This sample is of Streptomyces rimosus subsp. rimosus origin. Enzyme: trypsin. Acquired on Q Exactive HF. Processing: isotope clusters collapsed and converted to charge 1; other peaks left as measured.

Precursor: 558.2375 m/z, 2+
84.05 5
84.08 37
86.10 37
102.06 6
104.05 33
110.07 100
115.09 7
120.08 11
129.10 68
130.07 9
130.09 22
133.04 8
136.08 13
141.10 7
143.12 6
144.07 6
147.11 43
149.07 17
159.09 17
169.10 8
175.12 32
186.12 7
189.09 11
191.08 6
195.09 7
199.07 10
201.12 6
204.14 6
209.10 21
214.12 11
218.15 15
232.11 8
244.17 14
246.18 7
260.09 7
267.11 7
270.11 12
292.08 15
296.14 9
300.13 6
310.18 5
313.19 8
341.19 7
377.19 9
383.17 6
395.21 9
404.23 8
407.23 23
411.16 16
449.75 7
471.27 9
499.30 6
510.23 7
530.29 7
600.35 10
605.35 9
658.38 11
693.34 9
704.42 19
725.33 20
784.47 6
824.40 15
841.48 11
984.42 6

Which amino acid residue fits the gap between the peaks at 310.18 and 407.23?
The two peaks differ by 97.05; this matches proline (P), residue mass 97.05.

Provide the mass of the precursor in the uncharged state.
The calculation (m/z − 1.00728) × 2 returns 1114.460 Da.

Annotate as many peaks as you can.
147.11	y(1) +K
310.18	y(2) +Y
407.23	y(3) +P
725.33	y(6) +TGC(+57.02)
824.40	y(7) +V
292.08	b(2) +MC(+57.02)
129.10	y(1)-H2O
130.09	y(1)-NH3
84.08	imm. K-NH3
104.05	imm. M
133.04	imm. C(cam)
136.08	imm. Y

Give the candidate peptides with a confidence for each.
* MC(+57.02)VTGC(+57.02)PYK (99%)

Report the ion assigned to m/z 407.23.
m/z 407.23 represents y(3), namely the last 3 residues (PYK), charge 1+.

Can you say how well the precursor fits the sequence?
Error in ppm: -0.5 (calculated m/z 558.2378).

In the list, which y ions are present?
y1, y2, y3, y6 and y7.

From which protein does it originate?
Respiratory nitrate reductase 2 beta chain (narY3, A0ABY3ZDA2), residues 220 to 228; number of other genes with the same peptide: 2.